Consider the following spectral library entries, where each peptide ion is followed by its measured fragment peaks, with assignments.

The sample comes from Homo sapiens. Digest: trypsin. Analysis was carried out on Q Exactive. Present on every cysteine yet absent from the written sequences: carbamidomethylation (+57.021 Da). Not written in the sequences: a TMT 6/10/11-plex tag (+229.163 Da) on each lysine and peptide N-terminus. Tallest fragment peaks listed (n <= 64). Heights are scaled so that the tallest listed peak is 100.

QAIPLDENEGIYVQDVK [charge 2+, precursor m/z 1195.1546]
m/z=173.150; rel=3
m/z=175.143; rel=1
m/z=176.160; rel=3
m/z=183.150; rel=3; annotation=internal-IP-CO
m/z=186.153; rel=2
m/z=188.160; rel=4
m/z=211.144; rel=2; annotation=internal-IP
m/z=230.170; rel=32; annotation=tag ion
m/z=244.092; rel=3; annotation=internal-EN
m/z=326.172; rel=5; annotation=internal-PLD
m/z=330.234; rel=11; annotation=a1
m/z=357.226; rel=2
m/z=358.229; rel=48; annotation=b1
m/z=376.276; rel=19; annotation=y1
m/z=401.271; rel=15; annotation=a2
m/z=428.265; rel=4
m/z=429.266; rel=100; annotation=b2
m/z=455.216; rel=4; annotation=internal-PLDE
m/z=474.343; rel=1
m/z=475.344; rel=37; annotation=y2
m/z=506.223; rel=2; annotation=internal-YVQD
m/z=514.355; rel=18; annotation=a3
m/z=541.348; rel=2
m/z=542.350; rel=58; annotation=b3
m/z=552.232; rel=1
m/z=569.257; rel=2; annotation=internal-PLDEN
m/z=590.371; rel=8; annotation=y3
m/z=698.297; rel=2; annotation=internal-PLDENE
m/z=701.405; rel=2; annotation=y4-NH3
m/z=718.431; rel=8; annotation=y4
m/z=738.292; rel=2
m/z=752.486; rel=2; annotation=b5
m/z=755.321; rel=2
m/z=817.499; rel=7; annotation=y5
m/z=840.414; rel=2
m/z=867.515; rel=6; annotation=b6
m/z=980.557; rel=10; annotation=y6
m/z=996.560; rel=2; annotation=b7
m/z=1150.663; rel=4; annotation=y8
m/z=1239.638; rel=2; annotation=b9
m/z=1279.692; rel=2; annotation=y9
m/z=1296.662; rel=3; annotation=b10
m/z=1409.740; rel=2; annotation=b11
m/z=1522.792; rel=2; annotation=y11
m/z=1847.949; rel=8; annotation=y14
m/z=1848.982; rel=3
P(correct): 99%

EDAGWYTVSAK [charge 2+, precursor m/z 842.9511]
m/z=100.093; rel=3
m/z=110.072; rel=5
m/z=136.075; rel=8; annotation=Y immonium
m/z=159.092; rel=12; annotation=W immonium
m/z=173.149; rel=8
m/z=176.160; rel=5
m/z=186.153; rel=8
m/z=188.159; rel=8
m/z=207.124; rel=2
m/z=230.170; rel=100; annotation=tag ion
m/z=235.119; rel=7
m/z=247.107; rel=2
m/z=248.179; rel=3
m/z=273.213; rel=2
m/z=331.219; rel=19; annotation=a1
m/z=331.254; rel=3
m/z=345.195; rel=6
m/z=359.213; rel=24; annotation=b1
m/z=376.240; rel=2
m/z=376.276; rel=47; annotation=y1
m/z=377.222; rel=4
m/z=402.257; rel=7
m/z=430.173; rel=3; annotation=internal-DAGW
m/z=446.248; rel=2; annotation=a2
m/z=447.313; rel=24; annotation=y2
m/z=473.245; rel=2
m/z=474.240; rel=85; annotation=b2
m/z=504.337; rel=2
m/z=516.337; rel=2; annotation=y3-H2O
m/z=517.280; rel=5; annotation=a3
m/z=534.345; rel=41; annotation=y3
m/z=545.275; rel=20; annotation=b3
m/z=573.307; rel=4
m/z=602.297; rel=31; annotation=b4
m/z=633.413; rel=19; annotation=y4
m/z=674.357; rel=2
m/z=734.461; rel=25; annotation=y5
m/z=760.383; rel=35; annotation=a5
m/z=788.376; rel=38; annotation=b5
m/z=822.383; rel=4
m/z=837.425; rel=2
m/z=897.528; rel=20; annotation=y6
m/z=923.445; rel=8; annotation=a6
m/z=951.445; rel=22; annotation=b6
m/z=970.452; rel=5
m/z=1007.546; rel=2
m/z=1008.469; rel=8
m/z=1034.480; rel=14; annotation=b7-H2O
m/z=1052.489; rel=18; annotation=b7
m/z=1055.539; rel=2
m/z=1083.590; rel=6
m/z=1107.529; rel=3
m/z=1123.559; rel=2; annotation=a8
m/z=1133.555; rel=6; annotation=b8-H2O
m/z=1140.629; rel=7; annotation=y8
m/z=1151.551; rel=9; annotation=b8
m/z=1211.651; rel=10; annotation=y9
m/z=1220.579; rel=5; annotation=b9-H2O
m/z=1238.591; rel=6; annotation=b9
m/z=1309.639; rel=4; annotation=b10
m/z=1326.687; rel=5; annotation=y10
m/z=1455.741; rel=5
m/z=1526.775; rel=6
m/z=1666.887; rel=5
P(correct): 99%

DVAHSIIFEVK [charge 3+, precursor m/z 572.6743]
m/z=102.055; rel=3; annotation=E immonium
m/z=110.071; rel=63; annotation=H immonium
m/z=120.081; rel=10; annotation=F immonium
m/z=173.128; rel=5; annotation=internal-SI-CO
m/z=173.150; rel=3
m/z=175.119; rel=5
m/z=178.251; rel=14
m/z=179.093; rel=4
m/z=201.123; rel=4; annotation=internal-SI
m/z=207.088; rel=2; annotation=internal-HS-H2O
m/z=225.099; rel=3; annotation=internal-HS
m/z=230.170; rel=40; annotation=tag ion
m/z=233.165; rel=2
m/z=273.212; rel=2
m/z=277.118; rel=6; annotation=internal-FE
m/z=288.203; rel=8
m/z=304.689; rel=4
m/z=326.183; rel=6
m/z=330.216; rel=2
m/z=335.671; rel=4
m/z=345.197; rel=14; annotation=b1
m/z=347.198; rel=21
m/z=355.194; rel=4
m/z=358.229; rel=9
m/z=360.695; rel=7
m/z=369.699; rel=5
m/z=370.228; rel=4
m/z=375.274; rel=3
m/z=376.276; rel=53; annotation=y1
m/z=378.669; rel=2
m/z=416.271; rel=7; annotation=a2
m/z=443.318; rel=4
m/z=444.265; rel=22; annotation=b2
m/z=447.314; rel=4
m/z=459.242; rel=4
m/z=469.287; rel=3
m/z=471.313; rel=9
m/z=473.330; rel=2
m/z=475.344; rel=36; annotation=y2
m/z=483.784; rel=3
m/z=487.309; rel=8; annotation=a3
m/z=508.280; rel=2
m/z=514.299; rel=7
m/z=515.303; rel=98; annotation=b3
m/z=560.286; rel=8
m/z=583.147; rel=2
m/z=586.376; rel=7; annotation=y3-H2O
m/z=604.387; rel=30; annotation=y3
m/z=605.306; rel=3
m/z=624.367; rel=30; annotation=a4
m/z=652.362; rel=84; annotation=b4
m/z=673.371; rel=4
m/z=711.399; rel=33; annotation=a5
m/z=718.388; rel=3
m/z=721.383; rel=100; annotation=b5-H2O
m/z=739.395; rel=99; annotation=b5
m/z=750.452; rel=3
m/z=751.456; rel=55; annotation=y4
m/z=806.472; rel=27
m/z=824.483; rel=13; annotation=a6
m/z=834.467; rel=19; annotation=b6-H2O
m/z=852.479; rel=6; annotation=b6
m/z=864.539; rel=22; annotation=y5
m/z=977.613; rel=3
P(correct): 99%

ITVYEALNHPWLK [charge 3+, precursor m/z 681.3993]
m/z=102.055; rel=5; annotation=E immonium
m/z=110.072; rel=100; annotation=H immonium
m/z=120.081; rel=2
m/z=125.071; rel=12
m/z=136.076; rel=15; annotation=Y immonium
m/z=159.092; rel=6; annotation=W immonium
m/z=173.150; rel=3
m/z=176.160; rel=3
m/z=188.160; rel=3
m/z=201.124; rel=3; annotation=internal-TV
m/z=207.088; rel=7
m/z=224.114; rel=6; annotation=internal-NH-CO
m/z=230.170; rel=59; annotation=tag ion
m/z=235.083; rel=6
m/z=235.119; rel=7; annotation=internal-HP
m/z=248.181; rel=3
m/z=252.109; rel=7; annotation=internal-NH
m/z=256.145; rel=19; annotation=internal-PW-CO
m/z=274.130; rel=3
m/z=284.140; rel=19; annotation=internal-PW
m/z=293.113; rel=11; annotation=internal-YE
m/z=315.260; rel=15; annotation=a1
m/z=343.255; rel=21; annotation=b1
m/z=364.150; rel=4; annotation=internal-YEA
m/z=364.186; rel=2; annotation=internal-TVY
m/z=376.276; rel=56; annotation=y1
m/z=397.223; rel=3; annotation=internal-PWL
m/z=400.276; rel=5
m/z=403.187; rel=4
m/z=418.243; rel=3
m/z=426.292; rel=4; annotation=b2-H2O
m/z=433.297; rel=5
m/z=444.302; rel=31; annotation=b2
m/z=471.349; rel=2; annotation=y2-H2O
m/z=488.357; rel=2
m/z=489.360; rel=73; annotation=y2
m/z=489.401; rel=3
m/z=499.345; rel=6
m/z=515.376; rel=8; annotation=a3
m/z=525.359; rel=7; annotation=b3-H2O
m/z=542.367; rel=3
m/z=543.323; rel=3
m/z=543.370; rel=54; annotation=b3
m/z=617.379; rel=3
m/z=675.439; rel=46; annotation=y3
m/z=678.439; rel=9; annotation=a4
m/z=706.433; rel=40; annotation=b4
m/z=754.488; rel=2
m/z=771.488; rel=4
m/z=772.492; rel=96; annotation=y4
m/z=807.480; rel=12; annotation=a5
m/z=817.466; rel=2; annotation=b5-H2O
m/z=834.476; rel=5
m/z=835.476; rel=94; annotation=b5
m/z=878.517; rel=7; annotation=a6
m/z=891.542; rel=11
m/z=905.514; rel=4
m/z=906.513; rel=79; annotation=b6
m/z=991.604; rel=5; annotation=a7
m/z=1019.597; rel=28; annotation=b7
m/z=1088.619; rel=4
m/z=1105.645; rel=7; annotation=a8
m/z=1133.639; rel=27; annotation=b8
m/z=1225.680; rel=2
P(correct): 99%

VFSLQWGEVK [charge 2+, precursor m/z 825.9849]
m/z=101.071; rel=2; annotation=Q immonium
m/z=120.081; rel=3; annotation=F immonium
m/z=159.092; rel=3; annotation=W immonium
m/z=173.150; rel=4
m/z=175.157; rel=2
m/z=176.160; rel=6
m/z=178.250; rel=5
m/z=186.153; rel=4
m/z=187.071; rel=2; annotation=internal-GE
m/z=188.160; rel=8
m/z=201.123; rel=2; annotation=internal-SL
m/z=218.150; rel=2
m/z=229.167; rel=2
m/z=230.170; rel=100; annotation=tag ion
m/z=235.108; rel=2; annotation=internal-FS
m/z=242.150; rel=2; annotation=internal-LQ
m/z=248.181; rel=2
m/z=287.150; rel=2
m/z=301.244; rel=33; annotation=a1
m/z=313.244; rel=2
m/z=328.255; rel=2
m/z=329.239; rel=36; annotation=b1
m/z=330.182; rel=3
m/z=365.219; rel=2
m/z=373.151; rel=3; annotation=internal-WGE
m/z=376.276; rel=31; annotation=y1
m/z=448.312; rel=6; annotation=a2
m/z=475.344; rel=19; annotation=y2
m/z=476.248; rel=2; annotation=internal-FSLQ
m/z=476.307; rel=25; annotation=b2
m/z=533.328; rel=2
m/z=535.345; rel=10; annotation=a3
m/z=545.329; rel=7; annotation=b3-H2O
m/z=563.339; rel=40; annotation=b3
m/z=595.293; rel=2
m/z=604.387; rel=7; annotation=y3
m/z=630.418; rel=2
m/z=643.398; rel=2; annotation=y4-H2O
m/z=646.413; rel=2
m/z=648.429; rel=11; annotation=a4
m/z=658.412; rel=7; annotation=b4-H2O
m/z=661.409; rel=27; annotation=y4
m/z=676.424; rel=20; annotation=b4
m/z=693.450; rel=10
m/z=776.487; rel=8; annotation=a5
m/z=804.482; rel=33; annotation=b5
m/z=823.404; rel=3
m/z=847.489; rel=27; annotation=y5
m/z=946.575; rel=2
m/z=957.535; rel=3; annotation=y6-H2O
m/z=958.522; rel=7; annotation=y6-NH3
m/z=962.569; rel=5; annotation=a6
m/z=975.546; rel=9; annotation=y6
m/z=990.563; rel=6; annotation=b6
m/z=1047.583; rel=7; annotation=b7
m/z=1088.631; rel=5; annotation=y7
m/z=1148.631; rel=4; annotation=a8
m/z=1175.663; rel=6; annotation=y8
m/z=1176.628; rel=11; annotation=b8
m/z=1275.695; rel=3; annotation=b9
m/z=1322.732; rel=9; annotation=y9
m/z=1421.799; rel=2
m/z=1492.841; rel=5
m/z=1495.852; rel=5
P(correct): 99%